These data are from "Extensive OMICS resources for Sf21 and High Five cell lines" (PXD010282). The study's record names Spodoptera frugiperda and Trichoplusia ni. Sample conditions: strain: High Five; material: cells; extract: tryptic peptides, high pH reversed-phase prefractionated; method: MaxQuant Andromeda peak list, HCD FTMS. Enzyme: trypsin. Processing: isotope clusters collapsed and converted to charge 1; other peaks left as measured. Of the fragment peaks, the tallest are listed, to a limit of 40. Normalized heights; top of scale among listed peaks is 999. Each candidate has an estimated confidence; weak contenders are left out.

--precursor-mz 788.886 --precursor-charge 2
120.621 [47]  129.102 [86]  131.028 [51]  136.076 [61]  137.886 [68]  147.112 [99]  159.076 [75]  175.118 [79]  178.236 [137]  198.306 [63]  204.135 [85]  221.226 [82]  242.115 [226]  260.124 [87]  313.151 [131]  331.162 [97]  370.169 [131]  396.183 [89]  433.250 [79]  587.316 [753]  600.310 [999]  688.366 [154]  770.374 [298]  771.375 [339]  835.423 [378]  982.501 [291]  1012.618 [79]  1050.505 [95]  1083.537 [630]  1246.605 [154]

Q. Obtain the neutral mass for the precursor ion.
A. Multiplying (m/z − 1.00728) by 2 gives a neutral mass of 1575.757 Da.

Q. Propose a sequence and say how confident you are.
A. TGTAYTFFTPSNAAK 99%

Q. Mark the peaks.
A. y6 = 587.316; y10 = 1083.537; y8 = 835.423; y9 = 982.501; b3-H2O = 242.115; y11 = 1246.605; y7 = 688.366; internal-PSNA = 370.169; b4-H2O = 313.151; y1 = 147.112; b4 = 331.162; b3 = 260.124; y1-H2O = 129.102; b2 = 159.076; Imm-Y = 136.076

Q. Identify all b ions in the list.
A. b2, b3 and b4.

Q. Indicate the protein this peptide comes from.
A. RNA helicase (LOC118273073, A0A9R0D9X5, Spodoptera frugiperda), residues 452 to 466; number of other genes with the same peptide: 2.

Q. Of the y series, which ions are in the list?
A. y1, y6, y7, y8, y9, y10 and y11.